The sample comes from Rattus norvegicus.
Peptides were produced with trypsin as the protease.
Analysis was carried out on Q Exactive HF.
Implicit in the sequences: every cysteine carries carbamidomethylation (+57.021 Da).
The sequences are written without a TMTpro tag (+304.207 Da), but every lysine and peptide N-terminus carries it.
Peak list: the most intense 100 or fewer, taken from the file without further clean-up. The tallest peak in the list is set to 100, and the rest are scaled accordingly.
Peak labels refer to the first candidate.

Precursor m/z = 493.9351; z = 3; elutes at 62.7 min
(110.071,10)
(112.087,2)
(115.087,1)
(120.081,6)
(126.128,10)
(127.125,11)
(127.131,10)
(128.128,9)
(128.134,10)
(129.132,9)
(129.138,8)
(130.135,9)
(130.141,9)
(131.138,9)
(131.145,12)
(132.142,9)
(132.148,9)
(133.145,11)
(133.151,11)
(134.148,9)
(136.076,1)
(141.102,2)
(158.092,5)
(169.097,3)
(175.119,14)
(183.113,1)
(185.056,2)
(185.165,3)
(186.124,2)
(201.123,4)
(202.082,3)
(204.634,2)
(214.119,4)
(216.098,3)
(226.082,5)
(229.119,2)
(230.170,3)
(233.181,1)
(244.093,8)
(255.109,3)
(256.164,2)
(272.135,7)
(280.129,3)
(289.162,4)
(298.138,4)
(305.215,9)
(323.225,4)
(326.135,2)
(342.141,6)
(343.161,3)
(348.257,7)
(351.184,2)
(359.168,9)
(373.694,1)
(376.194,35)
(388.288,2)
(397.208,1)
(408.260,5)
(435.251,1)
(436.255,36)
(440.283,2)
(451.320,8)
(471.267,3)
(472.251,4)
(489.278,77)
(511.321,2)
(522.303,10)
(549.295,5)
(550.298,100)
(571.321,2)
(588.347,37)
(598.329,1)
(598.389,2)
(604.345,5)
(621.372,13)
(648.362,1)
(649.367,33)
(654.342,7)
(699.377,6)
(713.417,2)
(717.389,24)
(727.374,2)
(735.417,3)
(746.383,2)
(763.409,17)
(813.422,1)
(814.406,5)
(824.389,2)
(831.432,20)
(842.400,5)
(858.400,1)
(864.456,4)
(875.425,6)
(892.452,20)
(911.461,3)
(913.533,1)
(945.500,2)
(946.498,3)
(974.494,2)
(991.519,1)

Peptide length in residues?
10 residues in total.

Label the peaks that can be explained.
175.119 → y1
289.162 → y2
376.194 → y3
489.278 → y4
588.347 → y5
717.389 → y6
831.432 → y7
436.255 → b1
550.298 → b2
649.367 → b3
763.409 → b4
892.452 → b5
991.519 → b6
158.092 → y1-NH3
272.135 → y2-NH3
359.168 → y3-NH3
471.267 → y4-H2O
472.251 → y4-NH3
571.321 → y5-NH3
699.377 → y6-H2O
813.422 → y7-H2O
814.406 → y7-NH3
746.383 → b4-NH3
875.425 → b5-NH3
974.494 → b6-NH3
408.260 → a1
522.303 → a2
621.372 → a3
735.417 → a4
864.456 → a5
183.113 → internal IS-H2O
186.124 → internal NV-CO
201.123 → internal IS
202.082 → internal SN
214.119 → internal NV
216.098 → internal NE-CO
226.082 → internal NE-H2O
229.119 → internal EV
244.093 → internal NE
343.161 → internal VNE
112.087 → R-NH3 immonium
305.215 → tag ion
126.128 → reporter
127.125 → reporter
127.131 → reporter
128.128 → reporter
128.134 → reporter
129.132 → reporter
129.138 → reporter
130.135 → reporter
130.141 → reporter
131.138 → reporter
131.145 → reporter
132.142 → reporter
132.148 → reporter
133.145 → reporter
133.151 → reporter
134.148 → reporter

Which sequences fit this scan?
1. MNVNEVISNR (confident)

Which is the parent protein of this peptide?
Fumarate hydratase, mitochondrial (Fh, P14408), residues 148 to 157.